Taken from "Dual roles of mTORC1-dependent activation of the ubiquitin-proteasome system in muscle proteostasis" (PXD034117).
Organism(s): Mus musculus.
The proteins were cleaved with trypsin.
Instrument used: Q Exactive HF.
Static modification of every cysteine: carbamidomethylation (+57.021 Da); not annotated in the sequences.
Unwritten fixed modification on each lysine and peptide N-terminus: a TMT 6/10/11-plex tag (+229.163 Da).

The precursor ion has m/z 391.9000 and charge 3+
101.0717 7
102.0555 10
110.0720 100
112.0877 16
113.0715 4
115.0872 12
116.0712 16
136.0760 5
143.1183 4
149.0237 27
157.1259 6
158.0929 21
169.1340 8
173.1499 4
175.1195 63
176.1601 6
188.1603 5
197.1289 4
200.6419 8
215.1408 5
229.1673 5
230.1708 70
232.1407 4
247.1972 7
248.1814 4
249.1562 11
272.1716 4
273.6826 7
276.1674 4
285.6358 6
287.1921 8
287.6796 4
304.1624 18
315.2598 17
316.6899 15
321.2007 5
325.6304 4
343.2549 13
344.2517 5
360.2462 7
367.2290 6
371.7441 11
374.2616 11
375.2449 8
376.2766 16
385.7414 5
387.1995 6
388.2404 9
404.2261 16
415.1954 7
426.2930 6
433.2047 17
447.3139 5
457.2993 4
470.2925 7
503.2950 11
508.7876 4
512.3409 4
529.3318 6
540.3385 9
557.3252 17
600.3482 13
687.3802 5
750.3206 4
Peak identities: {"175.12": "y1 +R", "276.17": "y2 +T", "404.23": "y3 +Q", "503.30": "y4 +V", "600.35": "y5 +P", "687.38": "y6 +S", "287.68": "b3^2 +RTS", "385.74": "b5^2 +PV", "158.09": "y1-NH3", "387.20": "y3-NH3", "470.29": "b2-NH3", "557.33": "b3-NH3", "101.07": "imm(Q)", "112.09": "imm(R-NH3)", "230.17": "cleaved tag"}
Matches:
#1 RTSPVQTR: high, 90%
Modifications: only the fixed ones
Molecular formula: C46[13C]4H89N16[15N]O15
Mass error: -4.0 ppm
Bonds covered: 6 of 7
From protein: FAS-associated factor 1 (Faf1, P54731)
Neutral mass: 1172.678 Da